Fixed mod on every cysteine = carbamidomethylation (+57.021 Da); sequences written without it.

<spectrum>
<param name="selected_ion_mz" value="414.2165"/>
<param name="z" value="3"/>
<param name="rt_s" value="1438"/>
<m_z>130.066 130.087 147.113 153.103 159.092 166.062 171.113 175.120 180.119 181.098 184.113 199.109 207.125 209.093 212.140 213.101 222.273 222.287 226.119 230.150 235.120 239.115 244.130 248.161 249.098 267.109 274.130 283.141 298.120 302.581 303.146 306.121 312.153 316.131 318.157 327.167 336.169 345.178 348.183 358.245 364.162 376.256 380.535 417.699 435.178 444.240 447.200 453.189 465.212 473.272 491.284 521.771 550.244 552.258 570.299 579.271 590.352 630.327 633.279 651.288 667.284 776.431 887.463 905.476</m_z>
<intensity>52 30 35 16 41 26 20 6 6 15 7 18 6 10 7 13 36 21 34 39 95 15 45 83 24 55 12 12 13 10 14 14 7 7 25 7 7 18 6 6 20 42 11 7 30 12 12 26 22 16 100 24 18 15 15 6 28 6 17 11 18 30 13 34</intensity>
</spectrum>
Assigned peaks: 147.11: y1 +K; 248.16: y2 +T; 376.26: y3 +K; 491.28: y4 +D; 590.35: y5 +V; 776.43: y6 +W; 905.48: y7 +E; 521.77: y8²⁺ +H; 348.18: y8³⁺; 570.30: y9²⁺ +P; 380.54: y9³⁺; 199.11: b2 +TP; 336.17: b3 +H; 465.21: b4 +E; 651.29: b5 +W; 130.09: y1-NH3; 230.15: y2-H2O; 358.25: y3-H2O; 180.12: y3-NH3²⁺; 473.27: y4-H2O; 887.46: y7-H2O; 444.24: y7-H2O²⁺; 181.10: b2-H2O; 318.16: b3-H2O; 447.20: b4-H2O; 633.28: b5-H2O; 171.11: a2; 207.13: int(PH-CO); 235.12: int(PH); 239.12: int(HE-CO); 244.13: int(DK); 249.10: int(HE-H2O); 267.11: int(HE); 298.12: int(EW-H2O); 316.13: int(EW); 327.17: int(DKT-H2O); 345.18: int(DKT); 364.16: int(PHE); 435.18: int(HEW-H2O); 453.19: int(HEW); 550.24: int(PHEW); 552.26: int(HEWV); 159.09: imm. W
Peptide: TPHEWVDKTK
Estimated probability: 99%
Next best: none
Molecular formula: C56H85N15O17 | Monoisotopic mass: 1239.6248 Da | Matched intensity: 77% | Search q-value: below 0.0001 | Taxon: Cajanus cajan | Measured neutral mass: 1239.628 Da | Residues whose order the peaks leave open: none

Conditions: The sample was obtained from Cajanus cajan. Conditions of this sample: material: leaf. Enzyme: trypsin. Acquired on Q Exactive HF.